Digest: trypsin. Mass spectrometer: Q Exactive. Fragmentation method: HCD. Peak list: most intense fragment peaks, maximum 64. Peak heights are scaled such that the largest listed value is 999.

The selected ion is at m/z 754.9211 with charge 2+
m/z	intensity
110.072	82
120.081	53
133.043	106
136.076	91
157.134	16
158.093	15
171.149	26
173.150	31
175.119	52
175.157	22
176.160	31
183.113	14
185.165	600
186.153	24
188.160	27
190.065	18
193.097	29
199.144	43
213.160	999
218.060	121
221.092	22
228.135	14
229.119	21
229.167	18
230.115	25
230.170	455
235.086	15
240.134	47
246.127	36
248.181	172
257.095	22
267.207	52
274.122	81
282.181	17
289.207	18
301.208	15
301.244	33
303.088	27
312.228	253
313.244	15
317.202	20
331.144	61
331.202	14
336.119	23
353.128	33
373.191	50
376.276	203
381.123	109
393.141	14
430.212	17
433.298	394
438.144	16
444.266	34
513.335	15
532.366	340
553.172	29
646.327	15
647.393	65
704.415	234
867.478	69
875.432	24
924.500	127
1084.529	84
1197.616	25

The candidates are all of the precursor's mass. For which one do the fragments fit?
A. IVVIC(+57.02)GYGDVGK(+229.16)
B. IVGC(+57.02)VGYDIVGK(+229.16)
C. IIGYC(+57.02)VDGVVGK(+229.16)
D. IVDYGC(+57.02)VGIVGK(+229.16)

Chosen: A (IVVIC(+57.02)GYGDVGK(+229.16)). Matched b and y fragment ions: 11 for A, 5 for B, 3 for C and 4 for D.

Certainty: 99%
Explained peaks: 376.276 -> y1; 433.298 -> y2; 532.366 -> y3; 647.393 -> y4; 704.415 -> y5; 867.478 -> y6; 924.500 -> y7; 1084.529 -> y8; 1197.616 -> y9; 213.160 -> b2; 312.228 -> b3; 185.165 -> a2; 171.149 -> VV-CO internal; 190.065 -> C(+57.02)G-CO internal; 193.097 -> GY-CO internal; 199.144 -> VV internal; 218.060 -> C(+57.02)G internal; 221.092 -> GY internal; 246.127 -> IC(+57.02)-CO internal; 274.122 -> IC(+57.02) internal; 331.144 -> IC(+57.02)G internal; 336.119 -> YGD internal; 373.191 -> VIC(+57.02) internal; 381.123 -> C(+57.02)GY internal; 393.141 -> GYGD internal; 430.212 -> VIC(+57.02)G internal; 438.144 -> C(+57.02)GYG internal; 133.043 -> immonium C(cam); 136.076 -> immonium Y; 230.170 -> intact tag